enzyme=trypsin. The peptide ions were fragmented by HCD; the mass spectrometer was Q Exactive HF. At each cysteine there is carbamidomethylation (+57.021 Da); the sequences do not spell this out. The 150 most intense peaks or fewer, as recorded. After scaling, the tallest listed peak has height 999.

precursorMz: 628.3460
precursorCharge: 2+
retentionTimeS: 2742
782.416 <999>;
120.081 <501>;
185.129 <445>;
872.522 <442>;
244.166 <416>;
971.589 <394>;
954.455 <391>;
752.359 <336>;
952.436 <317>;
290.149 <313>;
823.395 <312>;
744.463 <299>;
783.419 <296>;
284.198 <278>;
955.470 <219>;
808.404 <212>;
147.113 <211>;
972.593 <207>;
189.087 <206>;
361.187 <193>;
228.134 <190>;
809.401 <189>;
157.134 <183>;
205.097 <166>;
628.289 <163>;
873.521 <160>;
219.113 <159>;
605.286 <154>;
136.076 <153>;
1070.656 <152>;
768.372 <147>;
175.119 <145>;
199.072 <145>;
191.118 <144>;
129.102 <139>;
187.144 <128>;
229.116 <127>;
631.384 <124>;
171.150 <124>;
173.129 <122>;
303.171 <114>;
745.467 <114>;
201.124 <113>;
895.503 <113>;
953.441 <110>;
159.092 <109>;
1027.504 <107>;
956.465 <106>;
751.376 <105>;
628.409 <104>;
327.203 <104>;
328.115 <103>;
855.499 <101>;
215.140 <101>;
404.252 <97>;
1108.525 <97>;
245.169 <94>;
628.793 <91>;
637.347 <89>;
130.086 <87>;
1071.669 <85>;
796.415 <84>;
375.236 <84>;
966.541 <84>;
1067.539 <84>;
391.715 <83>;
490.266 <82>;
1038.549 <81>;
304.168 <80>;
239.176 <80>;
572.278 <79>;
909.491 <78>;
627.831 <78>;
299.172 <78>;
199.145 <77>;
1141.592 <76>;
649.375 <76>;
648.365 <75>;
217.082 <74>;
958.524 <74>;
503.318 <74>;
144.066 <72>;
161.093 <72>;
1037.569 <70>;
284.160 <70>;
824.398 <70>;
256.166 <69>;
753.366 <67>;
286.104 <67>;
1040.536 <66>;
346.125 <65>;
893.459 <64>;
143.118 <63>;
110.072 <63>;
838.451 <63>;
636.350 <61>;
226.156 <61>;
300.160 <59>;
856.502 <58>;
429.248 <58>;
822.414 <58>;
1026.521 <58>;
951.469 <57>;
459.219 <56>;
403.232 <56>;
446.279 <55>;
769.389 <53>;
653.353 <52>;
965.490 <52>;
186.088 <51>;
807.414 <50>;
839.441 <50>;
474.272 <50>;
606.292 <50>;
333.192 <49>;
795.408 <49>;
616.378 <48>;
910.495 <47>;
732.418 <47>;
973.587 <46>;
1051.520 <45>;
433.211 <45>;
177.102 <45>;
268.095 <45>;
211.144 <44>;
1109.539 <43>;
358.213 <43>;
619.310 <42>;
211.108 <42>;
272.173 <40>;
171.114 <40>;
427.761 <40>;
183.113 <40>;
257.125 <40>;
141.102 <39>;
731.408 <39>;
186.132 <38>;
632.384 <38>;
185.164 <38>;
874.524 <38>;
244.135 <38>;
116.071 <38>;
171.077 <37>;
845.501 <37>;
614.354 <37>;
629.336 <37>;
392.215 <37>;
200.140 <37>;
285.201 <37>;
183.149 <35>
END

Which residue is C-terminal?
Arginine, symbol R.

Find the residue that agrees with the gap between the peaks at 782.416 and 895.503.
That is a gap of 113.087, so it matches leucine or isoleucine (L/I) (residue mass 113.084).

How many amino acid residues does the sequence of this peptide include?
Residue count: 12.

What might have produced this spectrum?
AFAALPIGPDQR (prob. 99%)

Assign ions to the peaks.
imm. F	120.081
y1	175.119
a2	191.118
b2	219.113
internal-AAL	256.166
b3	290.149
a4	333.192
b4	361.187
y7++	391.715
y7++ M+1	392.215
internal-FAAL	403.232
a5	446.279
b5	474.272
y5	572.278
y7	782.416
y7 M+1	783.419
y8	895.503
y9	966.541
y10	1037.569